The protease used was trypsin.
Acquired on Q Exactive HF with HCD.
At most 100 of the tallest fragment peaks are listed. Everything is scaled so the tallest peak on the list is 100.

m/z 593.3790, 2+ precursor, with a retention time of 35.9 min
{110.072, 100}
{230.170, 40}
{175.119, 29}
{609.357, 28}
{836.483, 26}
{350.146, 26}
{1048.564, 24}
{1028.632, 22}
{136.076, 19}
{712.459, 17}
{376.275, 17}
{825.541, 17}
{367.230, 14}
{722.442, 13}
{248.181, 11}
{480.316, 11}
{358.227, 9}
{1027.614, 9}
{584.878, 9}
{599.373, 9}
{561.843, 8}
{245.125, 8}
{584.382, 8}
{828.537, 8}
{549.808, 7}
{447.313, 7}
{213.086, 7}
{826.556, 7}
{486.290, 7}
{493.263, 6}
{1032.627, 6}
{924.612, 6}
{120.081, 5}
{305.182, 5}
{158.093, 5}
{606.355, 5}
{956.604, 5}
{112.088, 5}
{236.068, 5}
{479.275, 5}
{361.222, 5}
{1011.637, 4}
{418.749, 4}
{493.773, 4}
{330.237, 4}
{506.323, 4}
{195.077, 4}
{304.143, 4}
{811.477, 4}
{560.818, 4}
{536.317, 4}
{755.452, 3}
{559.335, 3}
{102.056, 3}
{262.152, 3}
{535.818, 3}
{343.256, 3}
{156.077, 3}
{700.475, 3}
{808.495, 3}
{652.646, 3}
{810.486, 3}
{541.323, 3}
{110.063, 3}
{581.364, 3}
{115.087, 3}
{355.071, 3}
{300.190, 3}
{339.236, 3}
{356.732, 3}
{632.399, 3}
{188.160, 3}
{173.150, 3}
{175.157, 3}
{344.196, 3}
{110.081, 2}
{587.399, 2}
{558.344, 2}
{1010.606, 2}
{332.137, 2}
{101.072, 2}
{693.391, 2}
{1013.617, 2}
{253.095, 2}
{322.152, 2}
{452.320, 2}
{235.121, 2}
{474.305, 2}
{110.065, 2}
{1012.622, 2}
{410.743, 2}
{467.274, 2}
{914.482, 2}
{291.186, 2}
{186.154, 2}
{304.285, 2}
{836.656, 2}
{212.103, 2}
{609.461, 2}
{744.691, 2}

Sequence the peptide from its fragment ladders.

The neutral mass calculated from the precursor m/z 593.3790 and charge 2+ is 1184.743 Da.

The y ions, taken from the C-terminus, build up from water plus a proton (19.018):
y1 175.119: +156.101 = R
y2 262.152: +87.033 = S
y3 361.222: +99.070 = V
y4 474.305: +113.083 = L/I
y6 700.475: +226.170 = a mass that would fit L/I + L/I
y7 828.537: +128.062 = Q
Final y -> MH+: 357.21 = Q with the terminal +229.16

b-ion series, N-terminus onward, starting at 1.007 (a proton):
b1 358.227: +357.220 = Q with the terminal +229.16
b2 486.290: +128.063 = Q
b3 599.373: +113.083 = L/I
b4 712.459: +113.086 = L/I
b5 825.541: +113.082 = L/I
b6 924.612: +99.071 = V
b7 1011.637: +87.025 = S
The last b ion falls 156.10 short of MH+ minus water, which corresponds to R

Calculated mass 1184.744 Da; matched peptide [TMT6plex]-QQLLLVSR. Caveat: nothing in these steps tells L from I.

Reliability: 0.99
Fragment assignments: 230.170 is whole tag, 175.119 is y1, 712.459 is b4, 825.541 is b5, 358.227 is b1, 584.878 is p-H2O++ M+1, 599.373 is b3, 245.125 is y2-NH3, 584.382 is p-H2O++, 828.537 is y7, 486.290 is b2, 924.612 is b6, 158.093 is y1-NH3, 112.088 is imm. R-NH3, 361.222 is y3, 1011.637 is b7, 330.237 is a1, 262.152 is y2, 700.475 is y6, 581.364 is b3-H2O, 344.196 is y3-NH3, 101.072 is imm. Q, 474.305 is y4